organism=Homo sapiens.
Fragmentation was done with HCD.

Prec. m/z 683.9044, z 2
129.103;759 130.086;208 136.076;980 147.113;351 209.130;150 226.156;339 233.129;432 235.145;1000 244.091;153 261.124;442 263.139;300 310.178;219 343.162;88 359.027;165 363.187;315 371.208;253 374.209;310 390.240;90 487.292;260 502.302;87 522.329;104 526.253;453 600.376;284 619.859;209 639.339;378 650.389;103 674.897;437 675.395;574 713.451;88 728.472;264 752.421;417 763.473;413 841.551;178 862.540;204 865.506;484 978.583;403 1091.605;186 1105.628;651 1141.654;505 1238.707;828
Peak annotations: 147.113 is y(1), 363.187 is y(3), 526.253 is y(4), 639.339 is y(5), 752.421 is y(6), 865.506 is y(7), 978.583 is y(8), 1141.654 is y(9), 1238.707 is y(10), 619.859 is y(10)++, 226.156 is b(2), 502.302 is b(4), 728.472 is b(6), 841.551 is b(7), 129.103 is y(1)-H2O, 130.086 is y(1)-NH3, 209.130 is b(2)-NH3, 371.208 is b(3)-H2O, 674.897 is precursor-H2O++, 675.395 is precursor-NH3++, 233.129 is internal PY-CO, 261.124 is internal PY, 374.209 is internal PYL, 390.240 is internal YLL, 487.292 is internal PYLL, 600.376 is internal PYLLL, 136.076 is immonium Y
Proposed peptide: KPYLLLIYSEK
Certainty: 0.99
Molecular formula: C67H107N13O17; Calculated mass: 1365.7908 Da; Error: +2.5 ppm; Protein: Serpin A12 (SERPINA12, Q8IW75); Species: Homo sapiens; Precursor neutral mass: 1365.794 Da; Order taken from the database: S9-E10